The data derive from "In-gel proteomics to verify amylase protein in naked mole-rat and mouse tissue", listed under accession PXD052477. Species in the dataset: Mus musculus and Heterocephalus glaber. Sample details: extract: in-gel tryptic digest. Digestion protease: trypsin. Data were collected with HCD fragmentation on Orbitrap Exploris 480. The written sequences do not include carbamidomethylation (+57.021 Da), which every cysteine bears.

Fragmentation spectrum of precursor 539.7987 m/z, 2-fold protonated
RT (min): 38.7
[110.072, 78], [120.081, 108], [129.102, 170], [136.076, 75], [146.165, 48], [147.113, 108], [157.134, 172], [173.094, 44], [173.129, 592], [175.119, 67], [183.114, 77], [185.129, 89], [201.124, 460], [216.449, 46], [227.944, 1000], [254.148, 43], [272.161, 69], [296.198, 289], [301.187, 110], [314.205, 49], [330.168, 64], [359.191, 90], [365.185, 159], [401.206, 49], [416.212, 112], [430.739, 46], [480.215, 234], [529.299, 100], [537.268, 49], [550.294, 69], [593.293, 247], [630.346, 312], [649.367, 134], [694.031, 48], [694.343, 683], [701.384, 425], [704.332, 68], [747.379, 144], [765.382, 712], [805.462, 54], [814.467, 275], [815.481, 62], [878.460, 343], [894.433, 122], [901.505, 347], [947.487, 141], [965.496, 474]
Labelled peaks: y1-H2O at 129.102, y1 at 147.113, LA-CO internal at 157.134, AT internal at 173.094, a2 at 173.129, b2-H2O at 183.114, LA internal at 185.129, b2 at 201.124, SLA-H2O internal at 254.148, SLA internal at 272.161, b3-H2O at 296.198, y3-CH4SO at 301.187, b3 at 314.205, TLD internal at 330.168, y3 at 365.185, ATLD internal at 401.206, y4-CH4SO at 416.212, y8-H2O^2 at 430.739, y4 at 480.215, y5-CH4SO at 529.299, y5 at 593.293, y6-CH4SO at 630.346, y6 at 694.343, y7-CH4SO at 701.384, y7-H2O at 747.379, y7 at 765.382, y8-CH4SO at 814.467, y8 at 878.460, y9-CH4SO at 901.505, y9-H2O at 947.487, y9 at 965.496
Interpretation: ISLATLDM(ox)AK (confidence 0.90)
Modifications: oxidation on M8
Calculated monoisotopic mass: 1077.5740 Da
Matched intensity: 77%
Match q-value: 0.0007
Protein: Ubiquinone biosynthesis protein COQ4 homolog, mitochondrial (Coq4, A0AAX6PDD8)
Location: 147-156
Protein's organism: Heterocephalus glaber
Observed mass: 1077.583 Da
Stretches of unproven order: M8-A9